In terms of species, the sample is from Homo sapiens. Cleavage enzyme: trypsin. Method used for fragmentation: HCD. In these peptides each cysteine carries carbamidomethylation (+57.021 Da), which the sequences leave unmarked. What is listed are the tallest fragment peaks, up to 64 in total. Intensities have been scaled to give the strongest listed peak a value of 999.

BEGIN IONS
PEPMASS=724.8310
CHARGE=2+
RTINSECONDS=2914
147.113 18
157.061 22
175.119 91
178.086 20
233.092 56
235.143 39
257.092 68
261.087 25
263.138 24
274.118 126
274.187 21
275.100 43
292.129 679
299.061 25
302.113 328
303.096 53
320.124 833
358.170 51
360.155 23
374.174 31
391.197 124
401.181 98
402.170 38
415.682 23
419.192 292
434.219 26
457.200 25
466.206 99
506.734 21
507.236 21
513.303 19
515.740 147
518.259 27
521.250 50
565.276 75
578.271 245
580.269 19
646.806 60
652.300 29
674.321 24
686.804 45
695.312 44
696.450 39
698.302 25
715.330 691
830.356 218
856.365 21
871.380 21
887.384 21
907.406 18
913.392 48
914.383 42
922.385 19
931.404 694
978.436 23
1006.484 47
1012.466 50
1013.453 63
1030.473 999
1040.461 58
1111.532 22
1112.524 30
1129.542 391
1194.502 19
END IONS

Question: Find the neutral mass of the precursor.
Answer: It comes to 1447.647 Da, via (m/z − 1.00728) × 2.

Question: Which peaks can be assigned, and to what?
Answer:
175.119  y1
274.187  y2
434.219  y3
521.250  y4
578.271  y5
715.330  y6
358.170  y6²⁺
830.356  y7
415.682  y7²⁺
931.404  y8
466.206  y8²⁺
1030.473  y9
515.740  y9²⁺
1129.542  y10
565.276  y10²⁺
646.806  y11²⁺
157.061  b1
320.124  b2
419.192  b3
518.259  b4
698.302  y6-NH3
913.392  y8-H2O
914.383  y8-NH3
457.200  y8-H2O²⁺
1012.466  y9-H2O
1013.453  y9-NH3
506.734  y9-H2O²⁺
1111.532  y10-H2O
1112.524  y10-NH3
302.113  b2-H2O
303.096  b2-NH3
401.181  b3-H2O
402.170  b3-NH3
292.129  a2
391.197  a3
235.143  int(YV-CO)
263.138  int(YV)
507.236  y9-H2O²⁺ iso1

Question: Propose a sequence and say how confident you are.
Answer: (+42.01)-NYVVTDHGSCVR
Probability correct: 0.99
Competing matches: none close

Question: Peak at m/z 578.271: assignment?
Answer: m/z 578.271 is assigned as y5, that is, the last 5 residues (GSCVR), charge 1+.

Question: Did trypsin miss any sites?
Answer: Zero missed sites.

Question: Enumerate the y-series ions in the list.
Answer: y1, y2, y3, y4, y5, y6, y7, y8, y9, y10 and y11.